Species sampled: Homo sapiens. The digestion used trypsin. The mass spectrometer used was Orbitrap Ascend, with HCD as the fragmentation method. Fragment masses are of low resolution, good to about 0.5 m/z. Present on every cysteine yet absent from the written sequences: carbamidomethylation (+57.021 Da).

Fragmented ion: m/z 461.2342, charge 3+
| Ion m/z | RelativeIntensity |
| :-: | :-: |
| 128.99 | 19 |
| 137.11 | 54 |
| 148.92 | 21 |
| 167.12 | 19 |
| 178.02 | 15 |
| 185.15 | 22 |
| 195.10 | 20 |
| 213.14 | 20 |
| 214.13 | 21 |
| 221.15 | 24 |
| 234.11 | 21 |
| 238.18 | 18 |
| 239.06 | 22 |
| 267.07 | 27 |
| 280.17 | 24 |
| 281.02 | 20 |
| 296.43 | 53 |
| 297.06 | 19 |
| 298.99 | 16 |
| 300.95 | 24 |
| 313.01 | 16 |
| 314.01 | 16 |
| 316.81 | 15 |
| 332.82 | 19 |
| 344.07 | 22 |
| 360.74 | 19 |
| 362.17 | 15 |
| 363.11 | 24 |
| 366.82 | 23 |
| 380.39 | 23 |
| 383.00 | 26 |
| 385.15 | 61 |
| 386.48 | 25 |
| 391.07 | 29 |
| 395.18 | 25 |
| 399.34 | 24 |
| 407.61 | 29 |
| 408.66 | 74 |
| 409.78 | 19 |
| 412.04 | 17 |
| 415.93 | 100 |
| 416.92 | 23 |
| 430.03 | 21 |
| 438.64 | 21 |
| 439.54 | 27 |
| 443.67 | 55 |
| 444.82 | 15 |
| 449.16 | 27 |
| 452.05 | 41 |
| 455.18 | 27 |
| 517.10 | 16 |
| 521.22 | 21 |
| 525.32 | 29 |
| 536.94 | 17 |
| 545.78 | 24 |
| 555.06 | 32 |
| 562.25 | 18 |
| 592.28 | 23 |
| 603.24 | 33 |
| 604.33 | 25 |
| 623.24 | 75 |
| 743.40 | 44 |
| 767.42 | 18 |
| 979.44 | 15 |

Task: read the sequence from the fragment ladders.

With m/z 461.2342 and charge 3+, the precursor has a neutral mass of 1380.681 Da.

For the y series, read from the C-terminus and start from water plus a proton (19.018):
y? 185.15: +166.13 = a gap, left open
y? 314.01: +128.86 = E
y? 385.15: +71.14 = A
y? 521.22: +136.07 = a gap, left open
y? 592.28: +71.06 = A
y? 979.44: +387.16 = a gap, left open
Gap between the last y ion and the whole peptide (MH+): 402.25 = a gap, left open

Together the steps give <402.25><387.16>A<136.07>AE<166.13>, with each open stretch written as its mass.

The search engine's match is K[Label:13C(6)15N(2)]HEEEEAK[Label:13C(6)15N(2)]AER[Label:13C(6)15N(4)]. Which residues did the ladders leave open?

- K[Label:13C(6)15N(2)]HE: calculated 402.211, observed 402.25
- EEE: calculated 387.128, observed 387.16
- K[Label:13C(6)15N(2)]: calculated 136.109, observed 136.07
- R[Label:13C(6)15N(4)]: calculated 166.109, observed 166.13
Its calculated mass is 1380.684 Da, and the precursor gives 1380.681.

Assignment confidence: confident, 99%
Peak assignments: y1-H2O at 167.12 | y1 at 185.15 | y5++ at 296.43 | y2 at 314.01 | y3 at 385.15 | y10+++ at 415.93 | y4 at 521.22 | y9++ at 555.06 | y5 at 592.28 | y10++ at 623.24 | y8 at 979.44